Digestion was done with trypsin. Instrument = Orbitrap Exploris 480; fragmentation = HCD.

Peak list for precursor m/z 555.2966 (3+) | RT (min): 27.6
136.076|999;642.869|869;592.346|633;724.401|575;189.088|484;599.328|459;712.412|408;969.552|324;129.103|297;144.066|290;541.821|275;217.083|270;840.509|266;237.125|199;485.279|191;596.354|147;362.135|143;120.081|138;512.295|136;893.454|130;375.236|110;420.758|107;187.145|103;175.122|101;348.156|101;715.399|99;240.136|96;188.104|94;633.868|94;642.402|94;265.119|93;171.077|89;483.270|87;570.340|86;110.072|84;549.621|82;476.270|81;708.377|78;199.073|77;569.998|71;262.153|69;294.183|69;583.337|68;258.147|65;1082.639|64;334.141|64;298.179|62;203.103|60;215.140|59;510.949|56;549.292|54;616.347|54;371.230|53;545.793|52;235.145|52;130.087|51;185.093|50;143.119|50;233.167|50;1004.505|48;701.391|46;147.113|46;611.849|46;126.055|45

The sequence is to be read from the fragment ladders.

Precursor record: m/z 555.2966 | charge 3+ | neutral mass 1662.868 Da.

y ladder, read from the C-terminal end, beginning with water plus a proton (19.018):
y1 175.122: +156.104 = R
y2 262.153: +87.031 = S
y3 375.236: +113.083 = L/I
y4 512.295: +137.059 = H
y5 599.328: +87.033 = S
y6 712.412: +113.084 = L/I
y7 840.509: +128.097 = K
y8 969.552: +129.043 = E
y9 1082.639: +113.087 = L/I
Going from the last y ion to the whole peptide (MH+): 581.24 = a gap, not read here

So far the sequence reads (581.24 Da)LEKLSHLSR, with masses in place of the unread parts. Mass does not tell L from I, so L stands for either.

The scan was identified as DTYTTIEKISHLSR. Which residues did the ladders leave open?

DTYTT accounts for the 581.24 gap (calc. 581.233).
Its calculated mass is 1662.858 Da, and the precursor gives 1662.868.

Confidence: 0.99
Fragment annotation: y1 = 175.122; y2 = 262.153; y3 = 375.236; y4 = 512.295; y5 = 599.328; y6 = 712.412; y7 = 840.509; y7 2+ = 420.758; y8 = 969.552; y8 2+ = 485.279; y9 = 1082.639; y9 2+ = 541.821; y10 2+ = 592.346; y11 2+ = 642.869; y12 2+ = 724.401; y12 3+ = 483.270; b2 = 217.083; y8-H2O 2+ = 476.270; y10-H2O 2+ = 583.337; y11-H2O 2+ = 633.868; y12-H2O 2+ = 715.399; b2-H2O = 199.073; b3-H2O = 362.135; a2 = 189.088; p-H2O 3+ = 549.292; p-NH3 3+ = 549.621; int. TT-H2O = 185.093; int. TI-CO = 187.145; int. TT = 203.103; int. TI = 215.140; int. TY-CO = 237.125; int. EK-H2O = 240.136; int. EK = 258.147; int. TY = 265.119; int. IEK = 371.230; imm H = 110.072; imm Y = 136.076